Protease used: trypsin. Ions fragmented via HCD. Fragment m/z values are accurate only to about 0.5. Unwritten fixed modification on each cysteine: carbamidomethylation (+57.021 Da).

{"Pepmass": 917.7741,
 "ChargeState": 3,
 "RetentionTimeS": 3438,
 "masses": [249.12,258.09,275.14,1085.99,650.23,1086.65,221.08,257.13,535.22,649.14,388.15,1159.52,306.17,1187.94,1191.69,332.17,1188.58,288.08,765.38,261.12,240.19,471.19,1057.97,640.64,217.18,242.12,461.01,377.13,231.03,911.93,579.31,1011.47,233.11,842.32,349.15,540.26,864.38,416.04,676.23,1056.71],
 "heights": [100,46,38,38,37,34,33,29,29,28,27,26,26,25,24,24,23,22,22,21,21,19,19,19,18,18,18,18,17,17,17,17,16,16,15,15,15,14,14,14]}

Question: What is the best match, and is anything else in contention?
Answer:
1. M[+15.9949]TGAGFGGCTISIVKDEFVDDFIQK 0.99

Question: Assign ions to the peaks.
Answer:
221.08 a2
231.03 b2-18
249.12 b2
257.13 y2-18
258.09 y2-17
275.14 y2
288.08 b3-18
306.17 b3
349.15 a4
377.13 b4
388.15 y3
416.04 b5-18
535.22 y4
650.23 y5
765.38 y6
842.32 y14^2+
864.38 y7
911.93 precursor-18^3+
1011.47 y8
1057.97 y18^2+
1085.99 y19^2+
1159.52 y20^2+
1187.94 y21^2+

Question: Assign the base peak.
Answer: At m/z 249.12: b2, corresponding to the first 2 residues (MT), charge 1+.

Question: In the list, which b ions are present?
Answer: b2, b3 and b4.